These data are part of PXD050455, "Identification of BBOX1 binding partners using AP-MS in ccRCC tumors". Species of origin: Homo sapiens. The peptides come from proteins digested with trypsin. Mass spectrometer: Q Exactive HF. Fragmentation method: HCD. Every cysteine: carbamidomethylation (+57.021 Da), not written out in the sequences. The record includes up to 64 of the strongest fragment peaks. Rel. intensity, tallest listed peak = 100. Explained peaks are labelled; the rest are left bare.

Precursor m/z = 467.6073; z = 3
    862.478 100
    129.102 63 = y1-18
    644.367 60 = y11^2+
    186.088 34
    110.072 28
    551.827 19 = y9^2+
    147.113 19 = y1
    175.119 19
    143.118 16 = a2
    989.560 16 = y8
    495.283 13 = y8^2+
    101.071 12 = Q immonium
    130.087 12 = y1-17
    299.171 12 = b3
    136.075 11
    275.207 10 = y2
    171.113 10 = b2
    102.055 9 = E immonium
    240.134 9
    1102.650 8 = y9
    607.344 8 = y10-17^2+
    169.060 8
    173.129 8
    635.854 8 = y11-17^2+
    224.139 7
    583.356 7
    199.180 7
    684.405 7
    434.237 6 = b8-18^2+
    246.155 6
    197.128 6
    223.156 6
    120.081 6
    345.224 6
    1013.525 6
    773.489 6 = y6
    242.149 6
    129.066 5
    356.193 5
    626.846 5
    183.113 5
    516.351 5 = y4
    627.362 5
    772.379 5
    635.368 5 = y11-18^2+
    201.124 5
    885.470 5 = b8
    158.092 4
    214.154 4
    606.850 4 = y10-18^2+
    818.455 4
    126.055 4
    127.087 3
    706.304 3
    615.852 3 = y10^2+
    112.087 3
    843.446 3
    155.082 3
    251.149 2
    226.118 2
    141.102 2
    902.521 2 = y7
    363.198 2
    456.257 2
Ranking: {"IGQLSEKEIQKK": "99%"}
Molecular formula: C61H109N17O20
Cleavages seen: 9 of 11
Source protein: Nexilin (NEXN, Q0ZGT2)
Location: 455-466
Organism: Homo sapiens
Measured neutral mass: 1399.800 Da
Residues the ladder does not order: K7-E8, I9-Q10